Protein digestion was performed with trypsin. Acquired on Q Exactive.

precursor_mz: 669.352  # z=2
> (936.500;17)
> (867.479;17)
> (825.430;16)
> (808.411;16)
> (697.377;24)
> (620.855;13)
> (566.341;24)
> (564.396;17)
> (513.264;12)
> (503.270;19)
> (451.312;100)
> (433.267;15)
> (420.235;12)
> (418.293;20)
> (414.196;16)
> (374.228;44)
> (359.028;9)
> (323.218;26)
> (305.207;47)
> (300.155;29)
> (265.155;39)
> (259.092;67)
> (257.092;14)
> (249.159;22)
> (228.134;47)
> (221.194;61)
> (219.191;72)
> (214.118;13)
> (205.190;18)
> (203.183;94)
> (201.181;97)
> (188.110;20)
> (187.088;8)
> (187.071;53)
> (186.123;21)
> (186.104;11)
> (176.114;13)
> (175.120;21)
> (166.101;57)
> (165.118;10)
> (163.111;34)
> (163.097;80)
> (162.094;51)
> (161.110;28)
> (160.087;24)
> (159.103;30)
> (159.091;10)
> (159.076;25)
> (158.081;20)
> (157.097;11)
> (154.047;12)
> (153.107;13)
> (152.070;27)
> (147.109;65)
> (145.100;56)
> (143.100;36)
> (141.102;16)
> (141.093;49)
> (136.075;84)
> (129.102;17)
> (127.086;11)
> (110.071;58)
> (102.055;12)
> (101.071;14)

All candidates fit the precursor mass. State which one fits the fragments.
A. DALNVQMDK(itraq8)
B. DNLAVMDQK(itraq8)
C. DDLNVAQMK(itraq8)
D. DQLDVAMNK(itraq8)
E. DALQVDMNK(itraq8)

A
Tally of matched b and y ions: 8 for A, 4 for B, 1 for C, 1 for D and 3 for E.

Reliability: 0.99
Fragment ions: 451.312 is y1, 566.341 is y2, 697.377 is y3, 825.430 is y4, 187.071 is b2, 300.155 is b3, 414.196 is b4, 513.264 is b5, 808.411 is y4-NH3, 159.076 is a2, 101.071 is immonium Q